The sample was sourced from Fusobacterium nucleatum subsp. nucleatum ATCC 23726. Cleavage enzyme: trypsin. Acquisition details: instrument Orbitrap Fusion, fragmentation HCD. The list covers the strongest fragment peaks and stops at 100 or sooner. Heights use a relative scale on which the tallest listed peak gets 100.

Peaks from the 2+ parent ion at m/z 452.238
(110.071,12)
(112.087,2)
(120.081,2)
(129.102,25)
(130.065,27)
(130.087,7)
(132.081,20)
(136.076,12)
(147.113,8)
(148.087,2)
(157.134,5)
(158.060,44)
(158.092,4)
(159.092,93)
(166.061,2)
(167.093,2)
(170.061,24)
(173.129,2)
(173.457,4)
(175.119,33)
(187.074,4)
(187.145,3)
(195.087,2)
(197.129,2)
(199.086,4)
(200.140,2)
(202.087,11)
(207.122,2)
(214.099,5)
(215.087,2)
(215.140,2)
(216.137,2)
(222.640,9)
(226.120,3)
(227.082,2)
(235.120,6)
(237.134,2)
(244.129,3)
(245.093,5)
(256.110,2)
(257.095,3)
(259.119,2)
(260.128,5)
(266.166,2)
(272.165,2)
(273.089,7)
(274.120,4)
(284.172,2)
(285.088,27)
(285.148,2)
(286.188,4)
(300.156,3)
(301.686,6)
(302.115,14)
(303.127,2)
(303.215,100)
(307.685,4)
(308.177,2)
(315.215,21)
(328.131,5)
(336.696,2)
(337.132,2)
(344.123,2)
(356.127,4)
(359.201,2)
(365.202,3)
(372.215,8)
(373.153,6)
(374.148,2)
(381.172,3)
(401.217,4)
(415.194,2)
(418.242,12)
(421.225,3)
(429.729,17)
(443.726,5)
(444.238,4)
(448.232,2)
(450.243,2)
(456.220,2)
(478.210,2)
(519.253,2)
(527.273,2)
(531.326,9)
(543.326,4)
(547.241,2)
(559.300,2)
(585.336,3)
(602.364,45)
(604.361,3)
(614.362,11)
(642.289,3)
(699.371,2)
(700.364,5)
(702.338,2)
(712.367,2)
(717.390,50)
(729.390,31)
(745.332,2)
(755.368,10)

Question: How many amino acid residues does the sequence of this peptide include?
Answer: 7 residues in total.

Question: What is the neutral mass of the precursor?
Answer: By the relation M = (m/z − 1.00728) × 2, M is 902.461 Da.

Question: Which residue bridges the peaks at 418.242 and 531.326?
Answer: Measured gap 113.084 versus residue mass 113.084: a match to leucine or isoleucine (L/I).

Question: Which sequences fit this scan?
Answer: WDALDKR, probability 99%

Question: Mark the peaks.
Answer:
* 112.09 = immonium R-NH3
* 158.09 = y1-NH3
* 159.09 = immonium W
* 175.12 = y1
* 187.07 = internal DA
* 216.14 = internal DK-CO
* 244.13 = internal DK
* 266.17 = y4++
* 274.12 = a2
* 286.19 = y2-NH3
* 300.16 = internal DAL
* 301.69 = y5++
* 302.12 = b2
* 303.22 = y2
* 359.20 = y6++
* 373.15 = b3
* 401.22 = y3-NH3
* 418.24 = y3
* 443.73 = prec-NH3++
* 531.33 = y4
* 585.34 = y5-NH3
* 602.36 = y5
* 700.36 = y6-NH3
* 717.39 = y6

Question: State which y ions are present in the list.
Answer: y1, y2, y3, y4, y5 and y6.

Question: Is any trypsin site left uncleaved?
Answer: 1, on the C-terminal side of K6.

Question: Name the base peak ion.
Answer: The signal at m/z 303.215 corresponds to y2, namely the last 2 residues (KR), charge 1+.